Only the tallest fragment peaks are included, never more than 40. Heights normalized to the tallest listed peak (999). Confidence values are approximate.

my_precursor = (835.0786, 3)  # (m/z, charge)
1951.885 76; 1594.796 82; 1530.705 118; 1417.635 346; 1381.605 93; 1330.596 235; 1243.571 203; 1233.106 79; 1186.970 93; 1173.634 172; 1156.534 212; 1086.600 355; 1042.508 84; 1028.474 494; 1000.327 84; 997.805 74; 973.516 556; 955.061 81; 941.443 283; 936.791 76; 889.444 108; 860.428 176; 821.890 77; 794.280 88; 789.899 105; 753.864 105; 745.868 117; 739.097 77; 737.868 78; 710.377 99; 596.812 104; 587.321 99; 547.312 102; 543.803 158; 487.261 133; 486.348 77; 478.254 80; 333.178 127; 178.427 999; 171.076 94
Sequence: GM[Oxidation]TRPLSTLISSSQSCQYTLDAK (prob. 0.95)
Modified residues: oxidation on M2
Matched intensity: 58%
Bond coverage: 11 of 22
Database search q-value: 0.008
Protein: Apolipoprotein B-100 (APOB, P04114)
Protein positions: 230-252
Observed mass: 2502.214 Da
Fragment annotation:
333.178  y3 +DAK
547.312  y5 +TL
710.377  y6 +Y
941.443  y8 +CQ
1028.474  y9 +S
1156.534  y10 +Q
1243.571  y11 +S
1330.596  y12 +S
1417.635  y13 +S
1530.705  y14 +I
860.428  b8
973.516  b9 +L
487.261  b9²⁺
1086.600  b10 +I
543.803  b10²⁺
1173.634  b11 +S
587.321  b11²⁺
478.254  b9-H2O²⁺

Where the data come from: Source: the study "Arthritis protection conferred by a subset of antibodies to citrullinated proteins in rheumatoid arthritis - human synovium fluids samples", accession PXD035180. In terms of species, the sample is from Homo sapiens. The sample: material: synovial fluid, immunoprecipitated; clinical group: rheumatoid arthritis. Digestion enzyme: trypsin. Data were collected with HCD fragmentation on Orbitrap Fusion Lumos.